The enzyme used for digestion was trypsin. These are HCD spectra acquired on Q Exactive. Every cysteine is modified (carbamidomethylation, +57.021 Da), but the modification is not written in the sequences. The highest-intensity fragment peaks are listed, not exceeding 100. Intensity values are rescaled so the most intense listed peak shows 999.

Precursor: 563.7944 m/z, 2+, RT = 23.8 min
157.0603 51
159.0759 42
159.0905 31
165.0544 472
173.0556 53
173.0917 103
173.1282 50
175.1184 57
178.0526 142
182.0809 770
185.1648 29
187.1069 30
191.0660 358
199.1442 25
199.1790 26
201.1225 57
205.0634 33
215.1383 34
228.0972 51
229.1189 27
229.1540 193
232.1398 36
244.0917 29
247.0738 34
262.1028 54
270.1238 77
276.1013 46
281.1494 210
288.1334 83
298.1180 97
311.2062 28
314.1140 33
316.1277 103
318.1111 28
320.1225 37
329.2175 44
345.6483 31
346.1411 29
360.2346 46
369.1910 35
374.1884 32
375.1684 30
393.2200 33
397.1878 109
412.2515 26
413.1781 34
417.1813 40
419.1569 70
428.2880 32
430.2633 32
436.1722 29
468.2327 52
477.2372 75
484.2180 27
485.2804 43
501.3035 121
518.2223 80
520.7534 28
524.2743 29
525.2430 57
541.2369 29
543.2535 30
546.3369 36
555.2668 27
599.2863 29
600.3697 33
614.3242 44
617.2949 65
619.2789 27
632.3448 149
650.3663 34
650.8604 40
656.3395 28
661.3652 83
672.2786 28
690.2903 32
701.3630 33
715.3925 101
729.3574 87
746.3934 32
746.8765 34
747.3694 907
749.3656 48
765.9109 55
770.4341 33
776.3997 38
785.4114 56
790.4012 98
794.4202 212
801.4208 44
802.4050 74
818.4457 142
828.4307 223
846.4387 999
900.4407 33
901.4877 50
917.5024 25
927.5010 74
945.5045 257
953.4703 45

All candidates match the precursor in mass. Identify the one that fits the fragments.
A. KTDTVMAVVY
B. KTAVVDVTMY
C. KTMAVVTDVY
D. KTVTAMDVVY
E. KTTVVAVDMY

D = KTVTAMDVVY.

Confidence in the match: 0.99
Assignments: 173.09 int. TA | 173.13 int. TV-CO | 182.08 y1 | 199.14 int. VV | 201.12 int. TV | 247.07 int. MD | 281.15 y2 | 311.21 b3-H2O | 318.11 int. AMD | 329.22 b3 | 346.14 int. MDV | 374.19 b7^2+ | 412.25 b4-H2O | 417.18 int. AMDV | 419.16 int. TAMD | 430.26 b4 | 477.24 y4-H2O | 501.30 b5 | 632.34 b6 | 729.36 b7-H2O | 747.37 b7 | 818.45 a8 | 828.43 b8-H2O | 846.44 b8 | 927.50 b9-H2O | 945.50 b9